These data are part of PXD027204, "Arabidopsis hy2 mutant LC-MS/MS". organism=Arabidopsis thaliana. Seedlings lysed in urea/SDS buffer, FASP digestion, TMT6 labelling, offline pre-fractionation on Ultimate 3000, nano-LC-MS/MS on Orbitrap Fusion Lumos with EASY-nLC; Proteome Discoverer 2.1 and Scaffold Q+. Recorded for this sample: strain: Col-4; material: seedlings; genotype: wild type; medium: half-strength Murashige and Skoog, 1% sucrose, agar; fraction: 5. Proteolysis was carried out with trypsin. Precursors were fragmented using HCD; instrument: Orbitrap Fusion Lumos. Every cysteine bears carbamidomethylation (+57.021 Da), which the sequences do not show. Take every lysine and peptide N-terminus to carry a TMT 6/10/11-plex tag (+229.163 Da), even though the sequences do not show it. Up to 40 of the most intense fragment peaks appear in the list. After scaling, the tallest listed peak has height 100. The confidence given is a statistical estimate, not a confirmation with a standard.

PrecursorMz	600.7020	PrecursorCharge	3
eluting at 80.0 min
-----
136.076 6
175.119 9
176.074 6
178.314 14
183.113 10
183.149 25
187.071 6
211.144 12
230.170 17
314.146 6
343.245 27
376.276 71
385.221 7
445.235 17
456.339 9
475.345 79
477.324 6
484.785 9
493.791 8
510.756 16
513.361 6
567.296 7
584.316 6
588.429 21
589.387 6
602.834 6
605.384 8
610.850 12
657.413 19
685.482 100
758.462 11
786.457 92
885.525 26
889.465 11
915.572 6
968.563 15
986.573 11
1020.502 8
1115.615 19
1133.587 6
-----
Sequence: LLGSGEVTEPIVK
ID confidence: 0.99
Calculated mass: 1799.0810 Da
Explained intensity: 76%
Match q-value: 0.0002
Observed mass: 1799.084 Da
Peak assignments: 183.149 (int. PI-CO); 187.071 (int. GE); 211.144 (int. PI); 230.170 (intact tag); 343.245 (y4^2+); 376.276 (y1); 456.339 (b2); 475.345 (y2); 513.361 (b3); 588.429 (y3); 657.413 (b5); 685.482 (y4); 758.462 (a6); 786.457 (b6); 885.525 (b7); 915.572 (y6); 968.563 (b8-H2O); 986.573 (b8); 1115.615 (b9)